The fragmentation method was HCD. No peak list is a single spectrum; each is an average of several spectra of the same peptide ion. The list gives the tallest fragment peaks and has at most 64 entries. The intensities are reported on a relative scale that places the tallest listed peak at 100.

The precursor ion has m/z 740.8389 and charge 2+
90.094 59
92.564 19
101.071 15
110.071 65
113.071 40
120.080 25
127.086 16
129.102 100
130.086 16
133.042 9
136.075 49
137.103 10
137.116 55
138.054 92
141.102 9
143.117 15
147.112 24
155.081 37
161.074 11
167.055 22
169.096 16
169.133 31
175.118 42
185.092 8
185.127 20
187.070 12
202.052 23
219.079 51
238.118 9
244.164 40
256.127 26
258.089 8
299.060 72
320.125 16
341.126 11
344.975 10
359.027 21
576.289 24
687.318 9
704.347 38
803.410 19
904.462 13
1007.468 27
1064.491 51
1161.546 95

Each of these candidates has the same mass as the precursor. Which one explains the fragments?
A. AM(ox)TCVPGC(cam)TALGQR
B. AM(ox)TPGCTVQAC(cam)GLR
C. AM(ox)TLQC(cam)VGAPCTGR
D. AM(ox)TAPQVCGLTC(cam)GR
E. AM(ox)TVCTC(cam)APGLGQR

Candidate B. b and y ion matches: 4 for A, 10 for B, 4 for C, 4 for D and 4 for E.

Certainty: almost certain, 99%
Identified fragments: imm(Q) at 101.071, imm(C(cam)) at 133.042, b2-CH4SO at 155.081, y1 at 175.118, b2 at 219.079, b3-CH4SO at 256.127, internal PGC at 258.089, b3 at 320.125, y5 at 576.289, y6-NH3 at 687.318, y6 at 704.347, y7 at 803.410, y8 at 904.462, y9 at 1007.468, y10 at 1064.491, y11 at 1161.546